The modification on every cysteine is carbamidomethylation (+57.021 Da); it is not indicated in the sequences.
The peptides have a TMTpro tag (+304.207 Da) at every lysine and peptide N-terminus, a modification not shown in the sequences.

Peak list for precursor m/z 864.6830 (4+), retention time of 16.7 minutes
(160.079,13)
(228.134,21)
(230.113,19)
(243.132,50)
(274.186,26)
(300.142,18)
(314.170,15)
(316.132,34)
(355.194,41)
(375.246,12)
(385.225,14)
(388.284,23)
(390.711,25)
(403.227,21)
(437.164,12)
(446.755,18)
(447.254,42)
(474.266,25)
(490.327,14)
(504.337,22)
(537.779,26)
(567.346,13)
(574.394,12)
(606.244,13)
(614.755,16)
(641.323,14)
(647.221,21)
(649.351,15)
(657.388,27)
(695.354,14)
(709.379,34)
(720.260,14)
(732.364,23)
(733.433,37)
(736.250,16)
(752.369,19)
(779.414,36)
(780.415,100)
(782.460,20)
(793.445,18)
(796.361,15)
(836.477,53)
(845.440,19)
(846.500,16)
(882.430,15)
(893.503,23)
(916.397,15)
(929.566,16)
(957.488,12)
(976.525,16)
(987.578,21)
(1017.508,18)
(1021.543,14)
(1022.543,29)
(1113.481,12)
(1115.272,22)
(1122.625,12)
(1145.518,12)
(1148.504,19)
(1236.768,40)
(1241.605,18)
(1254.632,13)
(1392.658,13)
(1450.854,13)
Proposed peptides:
- AFADALEVIPMALSENSGMNPIQTM(+15.99)TEVR - 45%
- AFADALEVIPMALSENSGM(+15.99)NPIQTMTEVR - 35%
- AFADALEVIPM(+15.99)ALSENSGMNPIQTMTEVR - 5%
Neutral mass: 3454.703 Da
Ions assigned (best match):
(160.079,13) n/a
(228.134,21) n/a
(230.113,19) n/a
(243.132,50) n/a
(274.186,26) y2
(300.142,18) n/a
(314.170,15) n/a
(316.132,34) n/a
(355.194,41) n/a
(375.246,12) n/a
(385.225,14) n/a
(388.284,23) n/a
(390.711,25) n/a
(403.227,21) y3
(437.164,12) n/a
(446.755,18) n/a
(447.254,42) n/a
(474.266,25) n/a
(490.327,14) n/a
(504.337,22) n/a
(537.779,26) n/a
(567.346,13) n/a
(574.394,12) n/a
(606.244,13) n/a
(614.755,16) n/a
(641.323,14) n/a
(647.221,21) n/a
(649.351,15) n/a
(657.388,27) n/a
(695.354,14) n/a
(709.379,34) b4
(720.260,14) n/a
(732.364,23) n/a
(733.433,37) n/a
(736.250,16) n/a
(752.369,19) n/a
(779.414,36) n/a
(780.415,100) b5
(782.460,20) n/a
(793.445,18) n/a
(796.361,15) n/a
(836.477,53) n/a
(845.440,19) n/a
(846.500,16) n/a
(882.430,15) n/a
(893.503,23) b6
(916.397,15) n/a
(929.566,16) n/a
(957.488,12) n/a
(976.525,16) n/a
(987.578,21) n/a
(1017.508,18) n/a
(1021.543,14) n/a
(1022.543,29) b7
(1113.481,12) n/a
(1115.272,22) n/a
(1122.625,12) n/a
(1145.518,12) n/a
(1148.504,19) n/a
(1236.768,40) n/a
(1241.605,18) n/a
(1254.632,13) n/a
(1392.658,13) y12
(1450.854,13) n/a

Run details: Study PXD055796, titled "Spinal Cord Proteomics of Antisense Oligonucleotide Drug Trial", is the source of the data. The sample is from Homo sapiens. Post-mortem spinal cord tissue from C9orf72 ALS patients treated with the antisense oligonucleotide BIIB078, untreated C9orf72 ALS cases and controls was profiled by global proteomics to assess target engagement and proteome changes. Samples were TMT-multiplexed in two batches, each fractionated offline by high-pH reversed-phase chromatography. Conditions of this sample: run type: fraction series; material: spinal cord tissue; extract: high-pH reversed-phase peptide fraction; fraction: 05. Digest: trypsin. Precursors were fragmented using HCD; instrument: Orbitrap Astral.